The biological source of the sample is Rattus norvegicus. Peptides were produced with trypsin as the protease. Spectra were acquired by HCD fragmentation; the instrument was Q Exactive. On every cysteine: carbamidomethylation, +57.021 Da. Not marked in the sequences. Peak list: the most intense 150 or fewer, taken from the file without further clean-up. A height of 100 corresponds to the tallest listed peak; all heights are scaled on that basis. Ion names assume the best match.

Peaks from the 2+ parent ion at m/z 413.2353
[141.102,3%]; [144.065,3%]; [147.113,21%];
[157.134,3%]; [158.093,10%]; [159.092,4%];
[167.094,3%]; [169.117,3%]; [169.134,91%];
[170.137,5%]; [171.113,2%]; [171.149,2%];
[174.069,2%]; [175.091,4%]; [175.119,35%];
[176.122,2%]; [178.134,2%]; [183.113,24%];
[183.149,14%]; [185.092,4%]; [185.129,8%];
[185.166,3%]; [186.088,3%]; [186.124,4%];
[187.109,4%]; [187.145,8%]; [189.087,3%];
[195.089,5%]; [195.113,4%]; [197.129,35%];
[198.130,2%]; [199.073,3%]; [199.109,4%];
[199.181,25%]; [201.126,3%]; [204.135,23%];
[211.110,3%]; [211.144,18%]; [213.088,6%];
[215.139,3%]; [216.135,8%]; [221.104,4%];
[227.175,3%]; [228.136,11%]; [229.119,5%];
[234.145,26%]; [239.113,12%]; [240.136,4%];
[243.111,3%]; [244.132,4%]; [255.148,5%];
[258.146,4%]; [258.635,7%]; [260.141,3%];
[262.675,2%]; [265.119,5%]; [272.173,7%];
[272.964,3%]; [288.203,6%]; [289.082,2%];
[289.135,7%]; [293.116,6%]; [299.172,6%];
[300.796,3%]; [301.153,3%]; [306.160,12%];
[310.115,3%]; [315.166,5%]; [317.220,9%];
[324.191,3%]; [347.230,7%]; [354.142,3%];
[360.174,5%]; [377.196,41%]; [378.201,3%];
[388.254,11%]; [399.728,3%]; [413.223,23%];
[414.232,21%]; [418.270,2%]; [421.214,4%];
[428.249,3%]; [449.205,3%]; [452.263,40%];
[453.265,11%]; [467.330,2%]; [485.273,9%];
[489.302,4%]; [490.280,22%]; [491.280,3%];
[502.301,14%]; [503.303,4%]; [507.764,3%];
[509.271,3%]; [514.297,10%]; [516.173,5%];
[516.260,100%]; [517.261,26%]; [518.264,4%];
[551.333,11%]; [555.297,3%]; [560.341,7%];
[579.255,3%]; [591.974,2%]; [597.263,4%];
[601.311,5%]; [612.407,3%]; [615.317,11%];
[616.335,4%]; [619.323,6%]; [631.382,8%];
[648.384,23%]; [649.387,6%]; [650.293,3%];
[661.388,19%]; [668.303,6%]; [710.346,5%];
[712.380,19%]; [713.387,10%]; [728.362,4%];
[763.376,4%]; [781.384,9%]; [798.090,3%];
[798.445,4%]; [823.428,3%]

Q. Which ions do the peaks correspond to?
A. y1 at 175.119; y2 at 272.173; y4 at 516.260; y4^2 at 258.635; y6 at 712.380; b2 at 211.144; y1-NH3 at 158.093; y2-NH3 at 255.148; y4-CH4SO at 452.263; y5-CH4SO at 551.333; y6-CH4SO at 648.384; a2 at 183.149; y1 isotope at 176.122; y4-CH4SO isotope at 453.265; y4 isotope at 517.261; y4 2nd isotope at 518.264; y6-CH4SO isotope at 649.387; y6 isotope at 713.387

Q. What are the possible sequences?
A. IPVPM(+15.99)PR
How sure: fairly confident, 95%
Other candidates: none

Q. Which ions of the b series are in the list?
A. b2.

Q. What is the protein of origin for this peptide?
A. Cytochrome P450 4A2 (Cyp4a2, P20816), residues 481 to 487; number of other genes with the same peptide: 1.